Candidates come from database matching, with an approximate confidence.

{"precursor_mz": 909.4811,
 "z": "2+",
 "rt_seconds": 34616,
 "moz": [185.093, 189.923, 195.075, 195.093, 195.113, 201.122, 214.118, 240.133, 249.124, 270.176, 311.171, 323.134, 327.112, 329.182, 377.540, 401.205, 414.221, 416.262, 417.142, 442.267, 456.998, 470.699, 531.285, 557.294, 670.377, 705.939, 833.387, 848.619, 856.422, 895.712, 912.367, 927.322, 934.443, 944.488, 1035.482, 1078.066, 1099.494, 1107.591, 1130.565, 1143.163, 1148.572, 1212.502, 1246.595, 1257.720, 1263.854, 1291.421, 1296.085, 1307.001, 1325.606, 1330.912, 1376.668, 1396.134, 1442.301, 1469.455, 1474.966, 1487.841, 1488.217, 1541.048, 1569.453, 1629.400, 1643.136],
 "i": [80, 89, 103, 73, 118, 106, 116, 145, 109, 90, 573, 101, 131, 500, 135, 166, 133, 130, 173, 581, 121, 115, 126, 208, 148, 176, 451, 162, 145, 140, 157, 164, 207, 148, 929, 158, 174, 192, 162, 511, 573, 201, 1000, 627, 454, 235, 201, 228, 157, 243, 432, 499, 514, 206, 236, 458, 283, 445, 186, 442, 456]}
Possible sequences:
#1 (carb)-LTAIDILTTC(cam)AADIQR, firm
Elemental formula: C76H132N22O27S
Calculated monoisotopic mass: 1816.9353 Da
Error: +6.8 ppm
Share of listed intensity explained: 33%
Observed mass: 1816.948 Da
Order not fixed by the main ion series: L1-A3, C10-A12, I14-R16
Explained peaks:
mz,ion
1035.48,y9
442.27,b4
1148.57,y10
311.17,b3-H2O
329.18,b3
833.39,y7
1376.67,y12
557.29,b5
934.44,y8
401.21,TAID internal
1130.57,y10-H2O
670.38,b6
240.13,b2-H2O
416.26,y3
531.29,y4

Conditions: Sampled organism(s): Homo sapiens. Conditions of this sample: material: cell lysate tryptic digest; method: 1D RP UHPLC-MS/MS, 600 min gradient. Cleaved with trypsin. The experiment used HCD for fragmentation.